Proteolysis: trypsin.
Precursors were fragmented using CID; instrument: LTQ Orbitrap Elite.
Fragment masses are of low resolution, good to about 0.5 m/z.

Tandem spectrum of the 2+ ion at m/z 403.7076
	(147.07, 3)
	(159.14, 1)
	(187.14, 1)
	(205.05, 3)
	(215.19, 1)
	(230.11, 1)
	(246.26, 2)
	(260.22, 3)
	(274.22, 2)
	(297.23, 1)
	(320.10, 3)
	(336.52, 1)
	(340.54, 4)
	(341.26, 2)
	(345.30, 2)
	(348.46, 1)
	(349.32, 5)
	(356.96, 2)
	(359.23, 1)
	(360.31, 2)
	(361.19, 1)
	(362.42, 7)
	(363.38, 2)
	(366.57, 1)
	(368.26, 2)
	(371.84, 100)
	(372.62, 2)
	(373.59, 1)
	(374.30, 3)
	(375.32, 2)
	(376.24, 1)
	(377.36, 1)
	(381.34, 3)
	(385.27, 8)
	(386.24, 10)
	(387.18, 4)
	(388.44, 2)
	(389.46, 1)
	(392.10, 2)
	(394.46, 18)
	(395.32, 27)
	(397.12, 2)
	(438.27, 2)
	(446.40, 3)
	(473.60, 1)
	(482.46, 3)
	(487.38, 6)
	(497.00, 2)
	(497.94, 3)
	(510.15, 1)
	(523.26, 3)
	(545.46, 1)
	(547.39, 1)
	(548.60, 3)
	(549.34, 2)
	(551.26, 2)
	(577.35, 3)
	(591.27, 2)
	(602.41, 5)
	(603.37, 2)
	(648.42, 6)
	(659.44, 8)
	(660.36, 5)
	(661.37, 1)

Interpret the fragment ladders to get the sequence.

For precursor m/z 403.7076 and charge 2+: neutral mass 805.401 Da.

y ladder, starting at 19.018 for water plus a proton, read from the C-terminus:
y1 147.07: +128.05 = K/Q
y2 260.22: +113.15 = L/I
y3 374.30: +114.08 = N
y4 487.38: +113.08 = L/I
y5 602.41: +115.03 = D
y6 659.44: +57.03 = G
From the last y ion up to MH+: 146.97 = perhaps F, or M(+15.99)

b ions, from the N-terminus, starting at a proton (1.007):
b2 205.05: +204.04 = tentatively C + T, or F + G, or G + M(+15.99), order unknown
b3 320.10: +115.05 = D
b ion 660.36: +340.26 = an unread stretch
Remainder from the last b ion to MH+ minus water: 128.04 = K/Q

Result: [146.97 Da]GDLNL(K/Q), incomplete where a mass is shown. Each L may be isoleucine.

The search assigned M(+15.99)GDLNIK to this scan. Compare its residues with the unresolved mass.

146.97 = M(+15.99) (calculated 147.035)
Its calculated mass is 805.400 Da, and the precursor gives 805.401.

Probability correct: 0.99
Fragment ions:
y1+	147.07
b2+	205.05
y2+	260.22
b3+	320.10
y3+	374.30
p-H2O++	394.46
y4+	487.38
y5+	602.41
y5+ iso1	603.37
y6+	659.44
b6+	660.36
b6+ iso1	661.37